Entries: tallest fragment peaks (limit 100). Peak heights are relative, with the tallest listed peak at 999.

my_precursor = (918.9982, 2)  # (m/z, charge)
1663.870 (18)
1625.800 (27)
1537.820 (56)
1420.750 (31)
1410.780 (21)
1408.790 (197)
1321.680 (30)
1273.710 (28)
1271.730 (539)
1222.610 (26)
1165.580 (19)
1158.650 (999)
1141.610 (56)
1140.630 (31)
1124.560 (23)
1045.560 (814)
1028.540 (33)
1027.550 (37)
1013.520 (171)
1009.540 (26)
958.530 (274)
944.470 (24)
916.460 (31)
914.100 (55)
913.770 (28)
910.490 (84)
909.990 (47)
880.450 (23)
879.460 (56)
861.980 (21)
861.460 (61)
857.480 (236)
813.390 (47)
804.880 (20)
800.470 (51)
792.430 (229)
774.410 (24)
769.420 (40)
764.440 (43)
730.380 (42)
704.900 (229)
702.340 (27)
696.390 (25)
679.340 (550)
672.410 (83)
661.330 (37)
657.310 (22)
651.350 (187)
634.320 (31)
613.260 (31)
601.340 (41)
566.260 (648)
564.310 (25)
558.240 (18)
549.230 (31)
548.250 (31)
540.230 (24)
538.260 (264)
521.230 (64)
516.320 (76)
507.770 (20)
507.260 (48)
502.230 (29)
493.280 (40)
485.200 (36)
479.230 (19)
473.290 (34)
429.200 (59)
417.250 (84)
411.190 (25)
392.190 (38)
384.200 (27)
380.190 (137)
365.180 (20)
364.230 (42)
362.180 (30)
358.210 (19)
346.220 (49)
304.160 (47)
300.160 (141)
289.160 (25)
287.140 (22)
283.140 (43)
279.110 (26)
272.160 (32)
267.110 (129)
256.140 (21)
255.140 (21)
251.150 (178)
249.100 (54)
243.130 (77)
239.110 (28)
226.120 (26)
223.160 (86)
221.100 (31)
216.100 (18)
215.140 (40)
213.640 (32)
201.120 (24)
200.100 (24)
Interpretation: DALEHLLSTGQGVVLER 0.99
Elemental formula: C79H133N23O27
Calculated monoisotopic mass: 1835.9741 Da
Precursor error: +4.2 ppm
Bonds covered: 13 of 16
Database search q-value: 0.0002
Termini: one end was not made by the enzyme
Marked peaks: [(1158.650, "y11"), (1045.560, "y10"), (566.260, "b5"), (679.340, "b6"), (1271.730, "y12"), (958.530, "y9"), (538.260, "a5"), (857.480, "y8"), (704.900, "y13²⁺"), (792.430, "b7"), (1408.790, "y13"), (651.350, "a6"), (251.150, "HL internal"), (300.160, "b3"), (267.110, "EH internal"), (417.250, "y3"), (910.490, "precursor-NH3²⁺"), (672.410, "y6"), (516.320, "y4"), (861.460, "b8-H2O"), (429.200, "b4"), (879.460, "b8"), (1141.610, "y11-NH3"), (1537.820, "y14"), (249.100, "EH-H2O internal"), (800.470, "y7"), (909.990, "precursor-H2O²⁺"), (304.160, "y2"), (769.420, "y14²⁺"), (493.280, "LEHL internal"), (661.330, "b13²⁺"), (1027.550, "y10-H2O"), (1028.540, "y10-NH3"), (272.160, "a3"), (1420.750, "b14"), (1140.630, "y11-H2O"), (548.250, "b5-H2O"), (1321.680, "b13"), (1222.610, "b12"), (696.390, "y13-NH3²⁺"), (411.190, "b4-H2O"), (774.410, "b7-H2O"), (287.140, "y2-NH3"), (1165.580, "b11")]

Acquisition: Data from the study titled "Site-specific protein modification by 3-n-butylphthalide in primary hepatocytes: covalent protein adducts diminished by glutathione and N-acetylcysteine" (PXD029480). Material from Rattus norvegicus was analysed. Enzymatic digestion was performed using trypsin. Tandem mass spectra were obtained on Q Exactive HF-X.